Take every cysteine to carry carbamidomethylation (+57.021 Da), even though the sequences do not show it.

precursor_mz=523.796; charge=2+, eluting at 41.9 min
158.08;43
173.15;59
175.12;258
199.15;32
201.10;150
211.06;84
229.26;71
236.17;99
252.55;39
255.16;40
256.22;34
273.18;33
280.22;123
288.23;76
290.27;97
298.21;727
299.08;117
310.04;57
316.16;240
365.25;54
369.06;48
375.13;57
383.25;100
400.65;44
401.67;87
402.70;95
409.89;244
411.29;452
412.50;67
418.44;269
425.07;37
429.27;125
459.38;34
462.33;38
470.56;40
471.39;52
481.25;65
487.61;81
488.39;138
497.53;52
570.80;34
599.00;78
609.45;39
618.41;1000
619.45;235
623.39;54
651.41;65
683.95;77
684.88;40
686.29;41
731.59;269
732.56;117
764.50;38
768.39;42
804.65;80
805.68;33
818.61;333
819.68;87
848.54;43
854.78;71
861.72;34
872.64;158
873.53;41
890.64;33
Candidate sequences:
1. LTTLLSQDR [95%]
Monoisotopic mass: 1045.5768 Da; Bond coverage: 5 of 8; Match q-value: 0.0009; Measured neutral mass: 1045.577 Da; Stretches of unproven order: L1-T3, L5-S6
Labelled peaks: 175.12 is y1+; 273.18 is y2-NH3+; 288.23 is a3+; 290.27 is y2+; 298.21 is b3-H2O+; 316.16 is b3+; 411.29 is b4-H2O+; 418.44 is y3+; 429.27 is b4+; 488.39 is y4-NH3+; 618.41 is y5+; 619.45 is y5+ iso1; 731.59 is y6+; 732.56 is y6+ iso1; 872.64 is b8+; 873.53 is b8+ iso1

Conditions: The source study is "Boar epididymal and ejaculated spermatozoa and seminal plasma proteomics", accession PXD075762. The origin of the sample is Sus scrofa domesticus. Experimental condition: strain: Pietrain; material: epididymal spermatozoa; health: mature fertile; fraction: gel band 16; extract: SDS extraction, SDS-PAGE in-gel tryptic digest. Proteins were cut into peptides with trypsin. Mass spectrometer: LTQ Orbitrap Velos. Fragmentation method: CID. MS2 resolution: low (0.5 m/z tolerance).